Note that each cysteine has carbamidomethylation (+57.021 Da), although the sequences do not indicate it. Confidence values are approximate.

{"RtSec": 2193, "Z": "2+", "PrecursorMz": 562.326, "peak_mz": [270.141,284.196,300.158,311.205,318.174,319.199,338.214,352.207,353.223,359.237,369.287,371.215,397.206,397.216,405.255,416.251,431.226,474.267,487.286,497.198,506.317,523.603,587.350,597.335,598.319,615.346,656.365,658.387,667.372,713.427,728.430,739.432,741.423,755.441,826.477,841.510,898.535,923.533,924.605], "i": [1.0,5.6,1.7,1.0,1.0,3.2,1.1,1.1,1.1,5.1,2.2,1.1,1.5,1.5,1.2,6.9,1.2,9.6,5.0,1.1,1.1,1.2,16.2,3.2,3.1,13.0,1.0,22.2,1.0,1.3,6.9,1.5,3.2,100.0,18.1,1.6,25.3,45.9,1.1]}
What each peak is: y3 +AIR (359.237); y4 +D (474.267); y5 +L (587.350); y6 +A (658.387); y7 +P (755.441); y8 +A (826.477); y9 +P (923.533); internal PALD (397.206)
Rank 1: SIPAPALDAIR
Match probability: 0.99
Could also be: nothing close
Mods: none | Molecular formula: C50H86N14O15 | Monoisotopic mass: 1122.6397 Da | Bonds covered: 7 of 10 | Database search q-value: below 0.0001 | Neutral mass: 1122.637 Da | Residues the ladder does not order: S1-I2, A9-R11
Apparently also in the isolation window: LIGLIQAPATK/2 at m/z 562.85, with b3 (284.196); y3 (319.199); y4 (416.251); y5 (487.286); y6 (615.346); y7 (728.430); y8 (841.510); y9 (898.535)

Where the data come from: The sample under study is from Caulobacter vibrioides NA1000. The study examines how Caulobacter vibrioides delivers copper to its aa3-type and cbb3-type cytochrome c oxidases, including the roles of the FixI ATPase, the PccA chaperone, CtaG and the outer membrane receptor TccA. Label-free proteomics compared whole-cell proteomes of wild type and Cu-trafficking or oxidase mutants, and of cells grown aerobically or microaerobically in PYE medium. Sample conditions: strain: NA1000; material: whole cells. Digestion protease: trypsin. What were the spectra measured on? timsTOF Pro.